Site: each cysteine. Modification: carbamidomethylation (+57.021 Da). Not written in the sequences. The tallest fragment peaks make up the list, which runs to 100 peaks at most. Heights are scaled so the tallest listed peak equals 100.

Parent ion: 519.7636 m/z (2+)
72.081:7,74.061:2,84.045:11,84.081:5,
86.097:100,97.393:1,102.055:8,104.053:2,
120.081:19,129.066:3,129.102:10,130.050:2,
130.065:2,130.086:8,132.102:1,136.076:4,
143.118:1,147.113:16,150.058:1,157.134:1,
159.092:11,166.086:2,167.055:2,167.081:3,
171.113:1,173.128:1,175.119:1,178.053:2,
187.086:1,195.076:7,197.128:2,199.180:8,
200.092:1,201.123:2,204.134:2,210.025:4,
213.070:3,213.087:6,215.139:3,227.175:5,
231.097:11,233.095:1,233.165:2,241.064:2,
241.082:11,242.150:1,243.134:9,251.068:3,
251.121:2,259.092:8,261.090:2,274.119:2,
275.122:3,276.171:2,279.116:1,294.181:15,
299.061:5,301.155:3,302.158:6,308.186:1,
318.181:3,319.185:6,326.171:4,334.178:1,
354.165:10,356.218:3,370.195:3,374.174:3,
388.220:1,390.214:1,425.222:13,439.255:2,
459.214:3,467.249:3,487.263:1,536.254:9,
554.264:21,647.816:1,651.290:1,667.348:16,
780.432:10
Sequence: EELLEMFK
Reliability: very strong
Alternatives: none in contention
Elemental formula: C47H75N9O15S
Theoretical neutral mass: 1037.5103 Da
Precursor error: +2.2 ppm
Bond coverage: 6 of 7
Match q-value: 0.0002
Species: Porites lobata
Peak annotations: 86.097 immonium L/I | 554.264 y4 | 120.081 immonium F | 147.113 y1 | 667.348 y5 | 294.181 y2 | 425.222 y3 | 231.097 a2 | 84.045 immonium E-H2O | 241.082 b2-H2O | 129.102 y1-H2O | 780.432 y6 | 354.165 b3-H2O | 243.134 internal-EL | 536.254 y4-H2O | 102.055 a1 | 259.092 b2 | 130.086 y1-NH3 | 199.180 internal-LL-CO | 84.081 immonium K-NH3 | 227.175 internal-LL | 356.218 internal-ELL | 374.174 internal-LEM | 467.249 b4-H2O | 215.139 internal-EL-CO | 261.090 internal-EM | 276.171 y2-H2O | 251.121 internal-MF-CO | 104.053 immonium M | 334.178 y5^2 | 279.116 internal-MF | 233.095 internal-EM-CO

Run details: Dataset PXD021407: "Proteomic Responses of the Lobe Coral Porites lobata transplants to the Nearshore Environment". Species: Porites lobata. Recorded for this sample: material: coral fragment; extract: host S9 post-mitochondrial protein fraction, tryptic digest. enzyme=trypsin. Recorded with HCD fragmentation (instrument: Q Exactive).